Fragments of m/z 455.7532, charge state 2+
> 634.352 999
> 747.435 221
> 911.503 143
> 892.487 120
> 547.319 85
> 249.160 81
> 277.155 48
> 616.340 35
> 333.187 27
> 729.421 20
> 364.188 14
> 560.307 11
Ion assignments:
- 249.160: a2
- 277.155: b2
- 333.187: y3
- 364.188: b3
- 547.319: y4
- 560.307: b4-H2O
- 616.340: y5-H2O
- 634.352: y5
- 729.421: y6-H2O
- 747.435: y6
Likeliest peptide: YLSK[+86.0368]TGR
Probability correct: 90%
Mods: hydroxyisobutyrylation on K4 | Chemical formula: C40H67N11O13 | Calculated monoisotopic mass: 909.4920 Da | Protein match: Aconitate hydratase, mitochondrial (Aco2, Q99KI0) | Organism: Mus musculus | Precursor neutral mass: 909.492 Da | Order taken from the database: T5-R7

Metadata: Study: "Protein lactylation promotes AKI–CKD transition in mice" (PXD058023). Source organism: Mus musculus. Digestion: trypsin. Data acquired on timsTOF Pro. The software merged each recognised isotope cluster into one peak at charge 1.